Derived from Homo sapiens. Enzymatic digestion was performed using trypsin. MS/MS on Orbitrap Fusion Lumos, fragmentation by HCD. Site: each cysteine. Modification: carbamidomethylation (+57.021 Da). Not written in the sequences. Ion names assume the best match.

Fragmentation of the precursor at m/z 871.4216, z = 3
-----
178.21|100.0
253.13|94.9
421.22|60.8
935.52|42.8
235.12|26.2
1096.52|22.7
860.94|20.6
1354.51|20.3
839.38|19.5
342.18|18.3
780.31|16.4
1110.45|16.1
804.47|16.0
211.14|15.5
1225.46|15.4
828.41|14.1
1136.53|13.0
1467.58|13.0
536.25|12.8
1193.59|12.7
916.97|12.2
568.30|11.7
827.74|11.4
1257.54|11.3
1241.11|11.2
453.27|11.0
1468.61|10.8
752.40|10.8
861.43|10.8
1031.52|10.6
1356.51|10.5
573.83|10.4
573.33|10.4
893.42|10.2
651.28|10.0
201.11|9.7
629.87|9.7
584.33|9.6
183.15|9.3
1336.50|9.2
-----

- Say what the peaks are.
  y2+ +PH: 253.13
y4+ +PA: 421.22
y5+ +D: 536.25
y6+ +D: 651.28
y7+ +E: 780.31
y8+ +I: 893.42
y10+ +GC: 1110.45
y11+ +D: 1225.46
y12+ +E: 1354.51
y13+ +L: 1467.58
y15++ +PL: 839.38
y21++: 1241.11
y21+++: 827.74
b3+ +MPL: 342.18
b4+ +K[+114.0429]: 584.33
b7+ +TLH: 935.52
b9++ +PL: 573.33
b10++ +L: 629.87
b15++: 916.97
b18++ +EDD: 1096.52
y2-H2O+: 235.12
y12-H2O+: 1336.50
b19-NH3++: 1136.53
a2+: 201.11
internal PL-CO: 183.15
internal PL: 211.14
internal PLLE: 453.27
internal PLK[+114.0429]TLH: 804.47
b9++ iso1: 573.83

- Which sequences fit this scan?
  MPLK[+114.0429]TLHPLLEDGCIEDDPAPH (0.99)